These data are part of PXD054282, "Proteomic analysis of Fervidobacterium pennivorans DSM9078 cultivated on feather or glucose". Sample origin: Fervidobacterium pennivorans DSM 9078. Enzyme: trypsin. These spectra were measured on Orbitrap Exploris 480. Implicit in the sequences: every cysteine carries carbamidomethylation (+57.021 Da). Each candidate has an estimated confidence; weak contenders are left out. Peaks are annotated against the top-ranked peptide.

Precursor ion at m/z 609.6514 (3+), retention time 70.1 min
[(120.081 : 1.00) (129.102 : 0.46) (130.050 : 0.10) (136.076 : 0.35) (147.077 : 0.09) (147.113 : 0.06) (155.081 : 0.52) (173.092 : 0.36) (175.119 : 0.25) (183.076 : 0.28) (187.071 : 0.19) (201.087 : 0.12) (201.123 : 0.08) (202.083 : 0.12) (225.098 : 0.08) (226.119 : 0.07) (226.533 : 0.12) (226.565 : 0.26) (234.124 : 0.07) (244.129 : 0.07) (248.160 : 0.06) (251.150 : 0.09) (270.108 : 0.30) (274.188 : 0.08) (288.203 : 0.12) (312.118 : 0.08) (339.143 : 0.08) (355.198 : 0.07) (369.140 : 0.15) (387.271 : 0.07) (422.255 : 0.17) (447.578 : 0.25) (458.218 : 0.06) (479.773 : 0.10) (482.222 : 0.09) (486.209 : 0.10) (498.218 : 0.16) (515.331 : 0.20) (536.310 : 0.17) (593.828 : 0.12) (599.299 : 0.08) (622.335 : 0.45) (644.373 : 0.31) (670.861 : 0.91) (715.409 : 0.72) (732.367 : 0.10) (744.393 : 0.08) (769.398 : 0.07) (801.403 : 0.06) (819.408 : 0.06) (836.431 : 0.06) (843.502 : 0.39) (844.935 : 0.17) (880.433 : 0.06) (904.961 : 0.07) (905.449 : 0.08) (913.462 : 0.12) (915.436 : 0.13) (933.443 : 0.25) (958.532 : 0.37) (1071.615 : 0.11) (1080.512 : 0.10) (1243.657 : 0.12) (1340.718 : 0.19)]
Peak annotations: 136.076 = Y immonium; 175.119 = y1; 288.203 = y2
Possible identities:
1. VSYVYQQLWEKDLR [60%]
Precursor neutral mass: 1825.932 Da